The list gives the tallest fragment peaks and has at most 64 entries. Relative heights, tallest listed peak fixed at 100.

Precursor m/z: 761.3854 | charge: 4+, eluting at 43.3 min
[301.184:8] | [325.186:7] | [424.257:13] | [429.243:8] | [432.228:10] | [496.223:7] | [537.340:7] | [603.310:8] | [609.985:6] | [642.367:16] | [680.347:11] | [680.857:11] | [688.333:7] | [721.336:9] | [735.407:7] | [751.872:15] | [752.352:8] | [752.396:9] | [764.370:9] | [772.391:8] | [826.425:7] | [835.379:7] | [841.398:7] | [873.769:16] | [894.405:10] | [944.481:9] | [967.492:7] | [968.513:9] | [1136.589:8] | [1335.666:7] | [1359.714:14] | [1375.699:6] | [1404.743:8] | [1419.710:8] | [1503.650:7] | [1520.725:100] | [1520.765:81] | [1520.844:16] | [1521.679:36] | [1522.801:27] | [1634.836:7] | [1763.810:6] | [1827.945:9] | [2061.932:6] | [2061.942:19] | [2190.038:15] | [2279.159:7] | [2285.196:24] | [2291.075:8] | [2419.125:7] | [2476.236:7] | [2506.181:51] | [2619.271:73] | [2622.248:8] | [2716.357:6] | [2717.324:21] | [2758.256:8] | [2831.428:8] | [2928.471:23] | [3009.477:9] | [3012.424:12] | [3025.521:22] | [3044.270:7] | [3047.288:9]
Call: NPLVISEVKPGC(cam)GC(cam)TAPDFTKEPIMPGK (good)
PTMs: carbamidomethylation on C12 and carbamidomethylation on C14
Molecular formula: C133H216N34O41S3
Backbone bonds with an ion: 10 of 27
Precursor neutral mass: 3041.512 Da
Residues the ladder does not order: E7-A16, P17-E22, P23-I24, P26-K28
Explained peaks:
[301.184:8] (y3) | [325.186:7] (b3) | [424.257:13] (b4) | [429.243:8] (unknown) | [432.228:10] (y4) | [496.223:7] (unknown) | [537.340:7] (b5) | [603.310:8] (unknown) | [609.985:6] (unknown) | [642.367:16] (y6) | [680.347:11] (y12 2+) | [680.857:11] (unknown) | [688.333:7] (unknown) | [721.336:9] (unknown) | [735.407:7] (b7-H2O) | [751.872:15] (unknown) | [752.352:8] (unknown) | [752.396:9] (unknown) | [764.370:9] (unknown) | [772.391:8] (unknown) | [826.425:7] (unknown) | [835.379:7] (unknown) | [841.398:7] (unknown) | [873.769:16] (y24 3+) | [894.405:10] (unknown) | [944.481:9] (y26 3+) | [967.492:7] (unknown) | [968.513:9] (unknown) | [1136.589:8] (unknown) | [1335.666:7] (unknown) | [1359.714:14] (y12) | [1375.699:6] (unknown) | [1404.743:8] (unknown) | [1419.710:8] (unknown) | [1503.650:7] (unknown) | [1520.725:100] (unknown) | [1520.765:81] (unknown) | [1520.844:16] (unknown) | [1521.679:36] (unknown) | [1522.801:27] (unknown) | [1634.836:7] (unknown) | [1763.810:6] (unknown) | [1827.945:9] (unknown) | [2061.932:6] (unknown) | [2061.942:19] (unknown) | [2190.038:15] (unknown) | [2279.159:7] (unknown) | [2285.196:24] (unknown) | [2291.075:8] (unknown) | [2419.125:7] (y22) | [2476.236:7] (unknown) | [2506.181:51] (y23) | [2619.271:73] (y24) | [2622.248:8] (unknown) | [2716.357:6] (unknown) | [2717.324:21] (unknown) | [2758.256:8] (unknown) | [2831.428:8] (y26) | [2928.471:23] (y27) | [3009.477:9] (unknown) | [3012.424:12] (unknown) | [3025.521:22] (unknown) | [3044.270:7] (unknown) | [3047.288:9] (unknown)

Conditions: The biological source of the sample is Chryseobacterium nematophagum. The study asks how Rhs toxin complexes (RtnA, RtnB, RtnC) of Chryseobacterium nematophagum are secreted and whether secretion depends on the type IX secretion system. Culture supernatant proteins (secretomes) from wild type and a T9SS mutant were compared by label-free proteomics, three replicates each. Conditions of this sample: material: culture supernatant (secreted proteins); time: overnight culture; extract: TCA precipitation. Proteins were cut into peptides with trypsin. The instrument was timsTOF HT.